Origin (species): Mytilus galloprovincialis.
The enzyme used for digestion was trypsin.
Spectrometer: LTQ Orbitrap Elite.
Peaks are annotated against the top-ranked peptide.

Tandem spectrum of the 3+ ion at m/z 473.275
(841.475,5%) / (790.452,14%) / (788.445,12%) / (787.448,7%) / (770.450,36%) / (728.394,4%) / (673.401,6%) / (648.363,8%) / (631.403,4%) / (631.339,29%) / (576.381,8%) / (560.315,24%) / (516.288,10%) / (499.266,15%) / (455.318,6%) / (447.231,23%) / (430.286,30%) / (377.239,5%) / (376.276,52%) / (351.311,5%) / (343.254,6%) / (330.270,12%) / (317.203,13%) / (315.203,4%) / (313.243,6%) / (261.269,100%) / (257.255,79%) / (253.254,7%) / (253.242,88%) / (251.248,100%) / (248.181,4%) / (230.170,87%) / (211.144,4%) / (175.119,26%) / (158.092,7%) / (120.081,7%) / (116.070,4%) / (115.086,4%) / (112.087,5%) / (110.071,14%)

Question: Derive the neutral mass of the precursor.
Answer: Using (m/z − 1.00728) × 3, the mass is 1416.803 Da.

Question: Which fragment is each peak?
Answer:
175.119 → y1 +R
447.231 → y4 +SQG
560.315 → y5 +L
673.401 → y6 +L
770.450 → y7 +P
377.239 → b1 +[TMT6plex]-F
648.363 → b3 +RD
158.092 → y1-NH3
631.339 → b3-NH3
728.394 → b4-NH3
841.475 → b5-NH3
112.087 → Imm-R-NH3
120.081 → Imm-F
230.170 → tag ion

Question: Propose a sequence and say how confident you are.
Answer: [TMT6plex]-FRDPLLSQGR
Confidence: 99%

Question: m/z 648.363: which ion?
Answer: The peak at m/z 648.363 is the ion b3, which here means the first 3 residues (FRD), charge 1+.

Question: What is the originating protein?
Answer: Uncharacterized protein (MGAL_10B050005, A0A8B6CL77), residues 250 to 259.

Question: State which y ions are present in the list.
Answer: y1, y4, y5, y6 and y7.

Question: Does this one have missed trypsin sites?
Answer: Cleavage was missed after R2, for a total of 1.